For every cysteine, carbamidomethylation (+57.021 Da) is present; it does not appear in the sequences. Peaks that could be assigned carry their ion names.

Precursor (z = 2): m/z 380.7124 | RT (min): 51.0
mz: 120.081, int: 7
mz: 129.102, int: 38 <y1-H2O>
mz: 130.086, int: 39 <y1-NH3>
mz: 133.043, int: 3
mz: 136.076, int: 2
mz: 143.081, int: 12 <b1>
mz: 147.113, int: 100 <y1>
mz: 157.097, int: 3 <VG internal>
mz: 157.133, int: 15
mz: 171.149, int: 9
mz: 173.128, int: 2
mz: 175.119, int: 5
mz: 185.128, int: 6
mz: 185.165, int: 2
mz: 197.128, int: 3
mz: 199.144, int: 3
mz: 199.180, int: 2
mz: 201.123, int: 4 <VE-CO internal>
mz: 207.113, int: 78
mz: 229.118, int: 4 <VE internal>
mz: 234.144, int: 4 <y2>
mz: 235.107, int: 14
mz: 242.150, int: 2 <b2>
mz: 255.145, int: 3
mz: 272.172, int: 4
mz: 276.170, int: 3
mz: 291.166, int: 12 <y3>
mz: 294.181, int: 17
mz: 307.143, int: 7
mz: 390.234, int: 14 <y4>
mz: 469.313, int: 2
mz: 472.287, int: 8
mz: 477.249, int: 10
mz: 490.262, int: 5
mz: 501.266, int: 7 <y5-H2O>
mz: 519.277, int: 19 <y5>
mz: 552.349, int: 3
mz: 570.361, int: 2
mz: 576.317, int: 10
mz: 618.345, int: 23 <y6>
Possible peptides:
1) [+43.0058]-VVEVGSK (fairly high)
PTMs: carbamylation on the N-terminus; Molecular formula: C32H57N9O12; Intensity explained: 55%; Neutral mass: 759.410 Da; Residues whose order the peaks leave open: none

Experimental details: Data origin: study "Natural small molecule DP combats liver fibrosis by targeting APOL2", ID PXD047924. The sample was obtained from Homo sapiens. Sample details: strain: LX-2; material: hepatic stellate cells (live-cell labeling); comparison: 20 µM DP-PT probe versus 20 µM DP-PT probe plus 100 µM DP. Digestion of the proteins employed trypsin. Instrument: Q Exactive, HCD.